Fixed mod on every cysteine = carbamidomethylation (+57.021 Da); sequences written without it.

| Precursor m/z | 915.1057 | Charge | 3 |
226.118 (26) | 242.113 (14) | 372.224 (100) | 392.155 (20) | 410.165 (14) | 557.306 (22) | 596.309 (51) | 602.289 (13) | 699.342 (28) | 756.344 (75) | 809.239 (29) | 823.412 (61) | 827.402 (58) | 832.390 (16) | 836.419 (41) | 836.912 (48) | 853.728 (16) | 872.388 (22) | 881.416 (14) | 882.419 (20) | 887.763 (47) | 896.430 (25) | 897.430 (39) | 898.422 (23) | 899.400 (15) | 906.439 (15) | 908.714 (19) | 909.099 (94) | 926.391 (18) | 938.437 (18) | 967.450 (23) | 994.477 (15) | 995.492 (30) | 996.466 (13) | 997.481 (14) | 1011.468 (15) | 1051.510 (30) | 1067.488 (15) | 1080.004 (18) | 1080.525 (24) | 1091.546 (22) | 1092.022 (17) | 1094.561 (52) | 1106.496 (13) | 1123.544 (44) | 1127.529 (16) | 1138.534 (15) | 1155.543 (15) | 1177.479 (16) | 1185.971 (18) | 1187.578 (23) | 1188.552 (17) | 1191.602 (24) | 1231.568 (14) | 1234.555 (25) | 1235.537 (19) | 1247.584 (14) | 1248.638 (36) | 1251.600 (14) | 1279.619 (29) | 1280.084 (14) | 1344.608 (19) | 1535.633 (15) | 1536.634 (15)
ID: QGPSGASGERGPP[Oxidation]GP[Oxidation]MGPPGLAGPPGESGR
Certainty: 0.20
Runners-up: QGPSGASGERGP[Oxidation]P[Oxidation]GPMGPPGLAGPPGESGR (prob. 0.10); QGPSGASGERGPP[Oxidation]GPM[Oxidation]GPPGLAGPPGESGR (prob. 0.10)
The site of the modification is ambiguous.
Observed mass: 2742.295 Da
Matched peaks (top candidate): 226.118 internal-AGP, 242.113 internal-GPS, 410.165 b5-NH3, 596.309 y13²⁺, 602.289 y6, 699.342 y7, 827.402 y9, 909.099 precursor-H2O³⁺, 994.477 b22²⁺, 1051.510 y22²⁺, 1080.004 y23²⁺, 1094.561 y12, 1123.544 y24²⁺, 1187.578 y26²⁺, 1191.602 y13, 1234.555 b14-NH3, 1247.584 b28-H2O²⁺, 1248.638 y14, 1279.619 y28²⁺, 1535.633 b17-NH3, 1536.634 b17-NH3+i

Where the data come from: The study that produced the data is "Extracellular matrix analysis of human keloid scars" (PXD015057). The sample was prepared from Homo sapiens. Conditions of this sample: material: dermis (de-epithelialized skin); extract: 4 M guanidine hydrochloride (integral ECM fraction). Proteolysis: trypsin. The instrument was Q Exactive.